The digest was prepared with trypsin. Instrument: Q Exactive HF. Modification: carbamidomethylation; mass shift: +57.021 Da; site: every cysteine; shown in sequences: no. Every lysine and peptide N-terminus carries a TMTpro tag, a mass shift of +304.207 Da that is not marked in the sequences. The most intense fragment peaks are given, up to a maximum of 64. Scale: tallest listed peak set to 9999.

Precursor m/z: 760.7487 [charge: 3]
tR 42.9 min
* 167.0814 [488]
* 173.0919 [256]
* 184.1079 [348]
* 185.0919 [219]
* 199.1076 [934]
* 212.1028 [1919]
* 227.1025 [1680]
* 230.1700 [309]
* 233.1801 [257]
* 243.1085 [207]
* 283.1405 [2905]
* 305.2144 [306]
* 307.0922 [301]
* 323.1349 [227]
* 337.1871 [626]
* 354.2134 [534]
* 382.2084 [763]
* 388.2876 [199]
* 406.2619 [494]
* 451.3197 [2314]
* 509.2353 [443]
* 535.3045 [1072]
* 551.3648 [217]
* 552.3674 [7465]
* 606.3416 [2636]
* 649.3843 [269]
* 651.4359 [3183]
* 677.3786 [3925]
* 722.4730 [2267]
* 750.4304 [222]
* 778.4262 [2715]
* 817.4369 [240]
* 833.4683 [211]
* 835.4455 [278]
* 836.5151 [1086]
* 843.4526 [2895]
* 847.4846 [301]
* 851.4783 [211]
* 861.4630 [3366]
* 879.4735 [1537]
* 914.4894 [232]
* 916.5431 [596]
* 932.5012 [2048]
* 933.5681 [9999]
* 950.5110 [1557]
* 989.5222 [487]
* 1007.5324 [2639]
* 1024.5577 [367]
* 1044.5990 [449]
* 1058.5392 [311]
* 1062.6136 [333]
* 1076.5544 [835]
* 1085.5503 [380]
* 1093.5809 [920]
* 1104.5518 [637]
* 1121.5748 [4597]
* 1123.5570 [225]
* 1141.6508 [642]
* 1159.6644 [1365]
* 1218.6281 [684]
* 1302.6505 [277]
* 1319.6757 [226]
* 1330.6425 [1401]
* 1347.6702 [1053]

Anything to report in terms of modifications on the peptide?
No modifications to list.

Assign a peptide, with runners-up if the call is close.
TEAATTAGNPEPNAVTK
Confidence: very strong, 99%

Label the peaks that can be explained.
- internal AT, 173.0919
- internal NP-CO, 184.1079
- internal PE-CO, 199.1076
- internal NP, 212.1028
- internal PE, 227.1025
- internal AGN, 243.1085
- internal PNA, 283.1405
- whole tag, 305.2144
- internal PNAV, 382.2084
- b1, 406.2619
- y1, 451.3197
- internal PEPNA, 509.2353
- b2, 535.3045
- y2, 552.3674
- b3, 606.3416
- a4, 649.3843
- y3, 651.4359
- b4, 677.3786
- y4, 722.4730
- a5, 750.4304
- b5, 778.4262
- y5, 836.5151
- a6, 851.4783
- b6-H2O, 861.4630
- b6, 879.4735
- y6-NH3, 916.5431
- b7-H2O, 932.5012
- y6, 933.5681
- b7, 950.5110
- b8-H2O, 989.5222
- b8, 1007.5324
- y7-H2O, 1044.5990
- y7, 1062.6136
- a9, 1093.5809
- b9-NH3, 1104.5518
- b9, 1121.5748
- y8-H2O, 1141.6508
- y8, 1159.6644
- b10, 1218.6281
- a11, 1319.6757
- b11-NH3, 1330.6425
- b11, 1347.6702

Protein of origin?
Microtubule-associated protein (Map4, A0A8I6ART8), residues 2010 to 2026.